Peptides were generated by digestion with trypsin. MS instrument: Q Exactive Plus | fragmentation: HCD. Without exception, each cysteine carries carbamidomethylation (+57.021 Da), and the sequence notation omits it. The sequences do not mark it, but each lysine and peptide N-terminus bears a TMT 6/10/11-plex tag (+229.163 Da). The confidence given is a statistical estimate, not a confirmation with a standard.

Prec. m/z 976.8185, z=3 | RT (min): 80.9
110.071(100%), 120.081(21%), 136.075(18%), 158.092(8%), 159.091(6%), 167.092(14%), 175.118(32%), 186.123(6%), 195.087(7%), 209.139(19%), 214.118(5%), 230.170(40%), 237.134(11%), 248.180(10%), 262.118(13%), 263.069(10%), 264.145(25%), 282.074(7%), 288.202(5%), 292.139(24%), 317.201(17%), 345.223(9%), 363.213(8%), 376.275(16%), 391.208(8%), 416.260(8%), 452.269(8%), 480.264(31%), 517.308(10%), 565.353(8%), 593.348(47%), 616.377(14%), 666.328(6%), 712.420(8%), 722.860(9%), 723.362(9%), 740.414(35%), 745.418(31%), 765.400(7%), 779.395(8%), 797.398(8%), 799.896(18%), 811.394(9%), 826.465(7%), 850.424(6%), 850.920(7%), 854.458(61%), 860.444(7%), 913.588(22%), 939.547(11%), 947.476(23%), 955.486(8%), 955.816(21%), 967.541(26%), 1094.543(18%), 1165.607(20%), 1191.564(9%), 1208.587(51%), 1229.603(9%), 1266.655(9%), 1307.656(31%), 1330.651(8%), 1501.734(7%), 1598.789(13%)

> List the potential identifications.
SYLFNIM[Oxidation]DTPGHVNFSDEVTAGLR - 0.99

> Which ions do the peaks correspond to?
{"imm. H": 110.07, "imm. F": 120.08, "imm. Y": 136.08, "y1-17": 158.09, "int. GH-28": 167.09, "y1": 175.12, "int. VN-28": 186.12, "int. GH": 195.09, "int. HV-28": 209.14, "int. VN": 214.12, "tag ion": 230.17, "int. HV": 237.13, "int. FN": 262.12, "int. M[Oxidation]D": 263.07, "y2": 288.20, "int. PGH": 292.14, "b1": 317.20, "y3": 345.22, "int. PGHV": 391.21, "y4": 416.26, "a2": 452.27, "b2": 480.26, "y5": 517.31, "a3": 565.35, "b3": 593.35, "y6": 616.38, "a4": 712.42, "y13(2+)": 722.86, "y13(2+)+i": 723.36, "b4": 740.41, "y7": 745.42, "y15(2+)": 799.90, "b12(2+)": 811.39, "a5": 826.47, "y16(2+)": 850.42, "y16(2+)+i": 850.92, "b5": 854.46, "y8": 860.44, "a6": 939.55, "y9": 947.48, "precursor-64(3+)": 955.49, "precursor-64(3+)+i": 955.82, "b6": 967.54, "y10": 1094.54, "b8-64": 1165.61, "y11-17": 1191.56, "y11": 1208.59, "b8": 1229.60, "b9-64": 1266.66, "y12": 1307.66, "b9": 1330.65, "y14": 1501.73, "y15": 1598.79}

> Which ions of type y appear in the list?
y1, y2, y3, y4, y5, y6, y7, y8, y9, y10, y11, y12, y13, y14, y15 and y16.